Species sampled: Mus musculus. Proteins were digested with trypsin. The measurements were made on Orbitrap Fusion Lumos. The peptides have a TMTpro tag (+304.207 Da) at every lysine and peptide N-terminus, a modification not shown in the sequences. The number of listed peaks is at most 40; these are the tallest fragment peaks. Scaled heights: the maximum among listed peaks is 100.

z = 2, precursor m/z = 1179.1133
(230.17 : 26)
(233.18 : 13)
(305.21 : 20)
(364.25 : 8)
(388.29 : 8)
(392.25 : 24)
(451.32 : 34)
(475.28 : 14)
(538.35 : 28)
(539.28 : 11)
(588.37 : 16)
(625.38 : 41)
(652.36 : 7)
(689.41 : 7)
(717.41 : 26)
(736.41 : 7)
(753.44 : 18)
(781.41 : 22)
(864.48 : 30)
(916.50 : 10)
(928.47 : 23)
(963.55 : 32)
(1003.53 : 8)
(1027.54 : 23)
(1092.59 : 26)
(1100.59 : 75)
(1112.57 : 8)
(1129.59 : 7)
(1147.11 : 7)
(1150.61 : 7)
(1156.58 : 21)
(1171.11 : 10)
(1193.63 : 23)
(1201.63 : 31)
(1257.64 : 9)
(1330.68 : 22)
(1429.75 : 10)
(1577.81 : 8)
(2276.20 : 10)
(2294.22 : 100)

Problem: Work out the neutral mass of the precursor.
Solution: 2356.212 Da, calculated as (m/z − 1.00728) × 2.

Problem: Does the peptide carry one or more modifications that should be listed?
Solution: Yes. Mods: oxidation on M2.

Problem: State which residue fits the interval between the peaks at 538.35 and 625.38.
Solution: The spacing of 87.03 matches serine (S), whose residue mass is 87.03.

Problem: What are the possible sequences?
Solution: SM(ox)LEFVETPSYQSSK (almost certain)

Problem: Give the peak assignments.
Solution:
1100.59,y7
625.38,y3
451.32,y1
963.55,b6-CH4SO
1201.63,y8
864.48,b5-CH4SO
538.35,y2
1092.59,b7-CH4SO
717.41,b4-CH4SO
392.25,b1
928.47,b5
1027.54,b6
1193.63,b8-CH4SO
1330.68,y9
781.41,b4
1156.58,b7
305.21,intact tag
753.44,y4
588.37,b3-CH4SO
475.28,b2-CH4SO
539.28,b2
1429.75,y10
916.50,y5
1257.64,b8
1003.53,y6
364.25,a1
652.36,b3
736.41,y4-NH3
1147.11,parent-CH4SO++

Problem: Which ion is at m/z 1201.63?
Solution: The peak at m/z 1201.63 comes from y8, that is, the last 8 residues (TPSYQSSK), charge 1+.

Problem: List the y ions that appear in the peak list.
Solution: y1, y2, y3, y4, y5, y6, y7, y8, y9 and y10.